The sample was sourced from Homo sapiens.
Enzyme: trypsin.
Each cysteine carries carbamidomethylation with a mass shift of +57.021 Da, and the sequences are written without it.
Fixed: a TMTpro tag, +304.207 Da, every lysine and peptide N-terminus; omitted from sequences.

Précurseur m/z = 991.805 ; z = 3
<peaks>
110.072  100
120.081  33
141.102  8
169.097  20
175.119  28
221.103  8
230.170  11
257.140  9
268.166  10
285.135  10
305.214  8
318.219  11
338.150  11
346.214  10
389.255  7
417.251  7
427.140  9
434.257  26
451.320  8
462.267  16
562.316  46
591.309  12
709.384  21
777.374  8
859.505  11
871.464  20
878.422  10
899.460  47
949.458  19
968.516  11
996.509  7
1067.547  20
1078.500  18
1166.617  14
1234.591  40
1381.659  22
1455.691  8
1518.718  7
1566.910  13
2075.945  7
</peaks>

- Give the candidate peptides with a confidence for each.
  1. EQFW(+3.99)PAVCEHFGVEATGEESSIR: 0.90

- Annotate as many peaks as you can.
  immonium H 110.072 | immonium F 120.081 | internal PA-CO 141.102 | internal PA 169.097 | y1 175.119 | internal HF-CO 257.140 | internal PAV 268.166 | internal HF 285.135 | intact tag 305.214 | internal FW(+3.99) 338.150 | internal CEH 427.140 | b1 434.257 | y4 462.267 | b2 562.316 | y5 591.309 | b3 709.384 | y7 777.374 | a4 871.464 | y8 878.422 | b4 899.460 | y9 949.458 | a5 968.516 | b5 996.509 | b6 1067.547 | y10 1078.500 | b7 1166.617 | y12 1234.591 | y13 1381.659 | b9 1455.691 | y14 1518.718